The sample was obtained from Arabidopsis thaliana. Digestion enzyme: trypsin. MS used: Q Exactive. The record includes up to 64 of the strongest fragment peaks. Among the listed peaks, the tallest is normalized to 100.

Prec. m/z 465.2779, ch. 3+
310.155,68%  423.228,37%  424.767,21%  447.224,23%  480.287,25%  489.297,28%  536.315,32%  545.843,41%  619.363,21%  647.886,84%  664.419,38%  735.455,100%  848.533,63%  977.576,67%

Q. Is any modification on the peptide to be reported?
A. Modifications to report: none.

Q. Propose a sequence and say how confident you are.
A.
1. VGFLEIAKLIGPH, 0.99

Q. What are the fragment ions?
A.
m/z 310.155: y3
m/z 423.228: y4
m/z 424.767: y8^2
m/z 447.224: int(GFLE)
m/z 480.287: y9-H2O^2
m/z 489.297: y9^2
m/z 536.315: y5
m/z 545.843: y10^2
m/z 619.363: y11^2
m/z 647.886: y12^2
m/z 664.419: y6
m/z 735.455: y7
m/z 848.533: y8
m/z 977.576: y9

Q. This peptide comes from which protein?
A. (thale cress) hypothetical protein (At4g34290, A0A178UX40), residues 130 to 142; number of other genes with the same peptide: 6.

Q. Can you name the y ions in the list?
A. y3, y4, y5, y6, y7, y8, y9, y10, y11 and y12.

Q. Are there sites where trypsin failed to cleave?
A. It contains 1, located after K8.